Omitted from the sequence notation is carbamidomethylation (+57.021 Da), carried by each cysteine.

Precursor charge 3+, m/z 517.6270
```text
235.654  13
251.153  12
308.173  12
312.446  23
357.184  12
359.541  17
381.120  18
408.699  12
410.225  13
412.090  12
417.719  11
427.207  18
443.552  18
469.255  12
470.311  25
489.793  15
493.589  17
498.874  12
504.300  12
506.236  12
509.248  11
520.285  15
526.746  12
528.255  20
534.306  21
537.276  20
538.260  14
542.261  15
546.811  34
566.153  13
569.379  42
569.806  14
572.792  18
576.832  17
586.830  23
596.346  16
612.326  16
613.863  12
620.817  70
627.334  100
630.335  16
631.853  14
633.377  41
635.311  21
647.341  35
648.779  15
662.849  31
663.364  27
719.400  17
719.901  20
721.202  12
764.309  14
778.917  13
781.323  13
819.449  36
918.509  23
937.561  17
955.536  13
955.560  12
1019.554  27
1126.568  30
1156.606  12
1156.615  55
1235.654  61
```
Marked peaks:
534.306 y4
1019.554 y9
1156.615 y10
627.334 y11++
662.849 y12++
719.400 y13++
633.377 b6
819.449 b8
410.225 b8++
918.509 b9
470.311 y4-CH4SO
569.379 y5-CH4SO
955.560 y9-CH4SO
569.806 y10-H2O++
1235.654 y11-H2O
630.335 b12-H2O++
719.901 y13++ M+1
Suggested sequence: ILAPHTDAVVM(+15.99)LVR, confident, 99%
Modified residues: oxidation on M11 | Elemental formula: C69H119N19O19S | Precursor mass error: -3.8 ppm | Protein: non-specific protein-tyrosine kinase (CCNA_00163, A0A0H3C4L4) | Protein's organism: Caulobacter vibrioides | Measured neutral mass: 1549.859 Da

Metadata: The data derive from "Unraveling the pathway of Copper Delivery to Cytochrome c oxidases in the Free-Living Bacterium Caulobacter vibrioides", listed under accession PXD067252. Sample species: Caulobacter vibrioides NA1000. Sample conditions: strain: NA1000; material: whole cells. Peptides were generated by digestion with trypsin. Source instrument: timsTOF Pro.